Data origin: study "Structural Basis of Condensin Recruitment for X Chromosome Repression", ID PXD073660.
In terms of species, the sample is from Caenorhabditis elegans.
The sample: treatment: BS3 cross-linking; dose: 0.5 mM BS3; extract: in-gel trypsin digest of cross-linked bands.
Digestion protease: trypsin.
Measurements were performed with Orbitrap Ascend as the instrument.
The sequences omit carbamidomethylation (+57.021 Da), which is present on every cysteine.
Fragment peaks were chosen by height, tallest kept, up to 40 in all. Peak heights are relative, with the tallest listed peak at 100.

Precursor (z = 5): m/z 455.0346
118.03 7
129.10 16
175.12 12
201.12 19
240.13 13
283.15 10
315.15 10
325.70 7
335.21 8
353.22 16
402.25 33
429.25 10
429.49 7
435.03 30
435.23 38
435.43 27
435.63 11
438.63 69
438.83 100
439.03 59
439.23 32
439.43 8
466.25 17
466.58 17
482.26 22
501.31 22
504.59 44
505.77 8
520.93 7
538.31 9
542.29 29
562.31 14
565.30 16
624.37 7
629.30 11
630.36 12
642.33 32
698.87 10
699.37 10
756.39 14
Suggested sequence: EKIEM(+15.99)LDLCLKDHEVNIR
Confidence: 99%
Modifications: oxidation on M5 | Calculated monoisotopic mass: 2270.1399 Da | Error: -1.4 ppm | Share of listed intensity explained: 41% | Bonds covered: 10 of 17 | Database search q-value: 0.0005 | Species: Caenorhabditis elegans | Order not shown by the fragments: E1-M5, K11-H13, N16-I17
Identified fragments:
| m/z | ion |
|---|---|
| 175.12 | y1+ |
| 240.13 | b2-H2O+ |
| 315.15 | b5-H2O++ |
| 353.22 | b3-H2O+ |
| 402.25 | y3+ |
| 466.25 | y11+++ |
| 466.58 | y11+++ M+1 |
| 482.26 | b4-H2O+ |
| 501.31 | y4+ |
| 504.59 | y12+++ |
| 505.77 | y8++ |
| 542.29 | y13+++ |
| 562.31 | y9++ |
| 629.30 | b5-H2O+ |
| 630.36 | y5+ |
| 642.33 | y10++ |
| 698.87 | y11++ |
| 699.37 | y11++ M+1 |
| 756.39 | y12++ |